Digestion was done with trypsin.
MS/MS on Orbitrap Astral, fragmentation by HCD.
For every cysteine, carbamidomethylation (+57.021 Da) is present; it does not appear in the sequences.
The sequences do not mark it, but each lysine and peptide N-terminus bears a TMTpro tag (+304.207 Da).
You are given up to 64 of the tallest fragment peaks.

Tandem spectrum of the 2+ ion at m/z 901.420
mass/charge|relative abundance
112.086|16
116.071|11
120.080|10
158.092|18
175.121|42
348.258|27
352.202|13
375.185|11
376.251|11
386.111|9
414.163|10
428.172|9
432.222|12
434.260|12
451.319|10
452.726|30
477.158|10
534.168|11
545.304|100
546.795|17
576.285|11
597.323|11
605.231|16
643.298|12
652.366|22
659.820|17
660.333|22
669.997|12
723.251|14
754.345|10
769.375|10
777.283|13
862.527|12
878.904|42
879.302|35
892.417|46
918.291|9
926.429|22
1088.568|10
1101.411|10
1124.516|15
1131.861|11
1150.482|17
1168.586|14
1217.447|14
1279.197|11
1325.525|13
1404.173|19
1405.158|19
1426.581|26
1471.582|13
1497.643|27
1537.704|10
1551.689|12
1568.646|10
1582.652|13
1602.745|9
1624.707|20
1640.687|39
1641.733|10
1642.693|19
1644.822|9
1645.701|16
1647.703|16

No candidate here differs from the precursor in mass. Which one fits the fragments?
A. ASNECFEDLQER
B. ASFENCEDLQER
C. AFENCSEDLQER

C, namely AFENCSEDLQER. In terms of matched b and y ions, the counts are 6 for A, 6 for B and 9 for C.

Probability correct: 99%
Fragment ions: {"175.121": "y1", "432.222": "y3", "545.304": "y4", "660.333": "y5", "1150.482": "y9", "1426.581": "y11", "376.251": "b1", "652.366": "b3", "926.429": "b5", "158.092": "y1-17", "643.298": "y5-17", "1124.516": "b7-18", "348.258": "a1", "892.417": "precursor-18^2", "112.086": "Imm-R-17", "120.080": "Imm-F"}